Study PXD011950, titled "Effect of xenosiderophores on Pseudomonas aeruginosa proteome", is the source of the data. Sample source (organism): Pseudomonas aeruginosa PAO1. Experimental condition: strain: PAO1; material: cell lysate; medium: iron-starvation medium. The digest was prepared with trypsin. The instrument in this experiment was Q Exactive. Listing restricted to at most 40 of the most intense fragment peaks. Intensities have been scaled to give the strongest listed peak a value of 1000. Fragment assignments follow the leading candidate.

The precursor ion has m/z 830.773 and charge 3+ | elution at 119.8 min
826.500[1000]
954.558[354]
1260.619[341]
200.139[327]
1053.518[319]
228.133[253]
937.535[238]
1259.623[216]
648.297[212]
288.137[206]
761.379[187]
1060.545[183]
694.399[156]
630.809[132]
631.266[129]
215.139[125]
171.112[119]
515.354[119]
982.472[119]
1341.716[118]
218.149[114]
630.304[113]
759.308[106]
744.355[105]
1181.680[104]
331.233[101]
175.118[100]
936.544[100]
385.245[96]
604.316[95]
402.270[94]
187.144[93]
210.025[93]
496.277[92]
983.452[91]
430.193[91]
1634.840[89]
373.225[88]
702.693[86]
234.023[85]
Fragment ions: {"175.118": "y1+", "694.399": "y5+", "936.544": "y7+", "1634.840": "y14+", "1053.518": "y18++", "171.112": "b2+", "385.245": "b4+"}
First choice: GLITPPNYPINEGTSLEPFFKR 0.90
Mods: none
Chemical formula: C116H176N28O33
Monoisotopic mass: 2489.2955 Da
Bonds covered: 6 of 21
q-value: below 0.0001
Protein match: Uncharacterized protein (PA3238, Q9HZ02)
Position in protein: 310-331
Observed mass: 2489.297 Da